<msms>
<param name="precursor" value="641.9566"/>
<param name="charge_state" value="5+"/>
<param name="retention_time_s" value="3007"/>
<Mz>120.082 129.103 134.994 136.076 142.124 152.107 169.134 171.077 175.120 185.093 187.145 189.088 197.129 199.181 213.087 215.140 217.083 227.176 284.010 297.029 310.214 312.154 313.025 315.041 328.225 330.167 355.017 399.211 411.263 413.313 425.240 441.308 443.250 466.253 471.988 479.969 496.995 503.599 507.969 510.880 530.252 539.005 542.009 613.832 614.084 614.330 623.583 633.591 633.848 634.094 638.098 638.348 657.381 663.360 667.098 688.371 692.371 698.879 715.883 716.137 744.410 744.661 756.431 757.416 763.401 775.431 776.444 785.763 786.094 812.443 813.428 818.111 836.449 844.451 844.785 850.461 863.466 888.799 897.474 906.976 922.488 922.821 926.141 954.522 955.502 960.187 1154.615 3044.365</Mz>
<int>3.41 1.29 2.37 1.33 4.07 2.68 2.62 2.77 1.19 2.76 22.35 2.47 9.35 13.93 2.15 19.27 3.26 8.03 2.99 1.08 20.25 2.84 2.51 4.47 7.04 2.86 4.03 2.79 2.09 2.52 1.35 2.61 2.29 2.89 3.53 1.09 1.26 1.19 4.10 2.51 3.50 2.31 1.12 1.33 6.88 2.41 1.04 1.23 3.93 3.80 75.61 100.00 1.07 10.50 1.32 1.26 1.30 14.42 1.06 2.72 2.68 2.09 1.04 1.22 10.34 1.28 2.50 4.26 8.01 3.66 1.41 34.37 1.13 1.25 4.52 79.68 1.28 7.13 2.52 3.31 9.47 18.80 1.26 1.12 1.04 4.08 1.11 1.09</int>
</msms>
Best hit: LTLLTDPPTARLTSSLEAGLQRDLLMHSR
Probability: 99%
Close rivals: none in contention
PTMs: none; Precursor error: +5.5 ppm; Share of listed intensity explained: 70%; Cleavages seen: 15 of 28; From protein: Vacuolar protein sorting-associated protein 11 homolog (VPS11, Q9H270); Residues: 910-938; Measured neutral mass: 3204.747 Da
Interpreted peaks: 171.077 [int(TS-18)], 175.120 [y1], 185.093 [int(DP-28)], 187.145 [a2], 189.088 [int(TS)], 197.129 [b2-18], 199.181 [int(LL-28)], 213.087 [int(DP)], 215.140 [b2], 217.083 [int(TD)], 227.176 [int(LL)], 310.214 [b3-18], 312.154 [int(LTD-18)], 328.225 [b3], 330.167 [int(LTD)], 399.211 [y3], 413.313 [a4], 441.308 [b4], 443.250 [int(LLTD)], 466.253 [y12^3], 530.252 [y4], 638.348 [p-18^5], 657.381 [b6], 663.360 [y11^2], 698.879 [y12^2], 763.401 [y13^2], 775.431 [b15-18^2], 785.763 [y21^3], 786.094 [y21^3 iso1], 818.111 [y22^3], 850.461 [y23^3], 863.466 [y15^2], 888.799 [y24^3], 906.976 [y16^2], 922.488 [y25^3], 922.821 [y25^3 iso1], 960.187 [y26^3]

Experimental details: The sample is from Homo sapiens. Proteolytic enzyme: trypsin. The fragments were produced by HCD.